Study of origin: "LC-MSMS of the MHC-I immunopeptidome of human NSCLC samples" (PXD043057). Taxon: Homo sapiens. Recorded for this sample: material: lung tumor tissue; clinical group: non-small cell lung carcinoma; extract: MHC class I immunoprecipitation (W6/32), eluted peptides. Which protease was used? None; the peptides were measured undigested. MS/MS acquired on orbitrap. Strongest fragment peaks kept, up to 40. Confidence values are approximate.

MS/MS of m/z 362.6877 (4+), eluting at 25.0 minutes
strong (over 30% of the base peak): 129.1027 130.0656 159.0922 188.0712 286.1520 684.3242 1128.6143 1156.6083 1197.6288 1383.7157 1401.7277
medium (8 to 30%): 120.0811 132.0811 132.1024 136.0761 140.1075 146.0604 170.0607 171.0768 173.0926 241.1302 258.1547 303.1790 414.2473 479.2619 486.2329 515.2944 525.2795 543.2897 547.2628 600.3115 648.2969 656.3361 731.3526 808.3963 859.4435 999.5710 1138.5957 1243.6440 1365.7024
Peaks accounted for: 286.1520 b2, 414.2473 b3, 543.2897 b4, 1156.6083 b9, 1243.6440 b10, 525.2795 b4-H2O, 1138.5957 b9-H2O, 258.1547 a2, 515.2944 a4, 1128.6143 a9, 486.2329 internal AREE, 159.0922 imm. W
Candidate: REKEKAREESW (prob. 99%)
Chemical formula: C61H98N20O21; Monoisotopic mass: 1446.7215 Da; Error: +0.1 ppm; Bonds covered: 5 of 10; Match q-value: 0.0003; Protein: Eukaryotic translation initiation factor 3 subunit A (EIF3A, Q14152); Species: Homo sapiens; Residues whose order the peaks leave open: R1-E2, K5-E9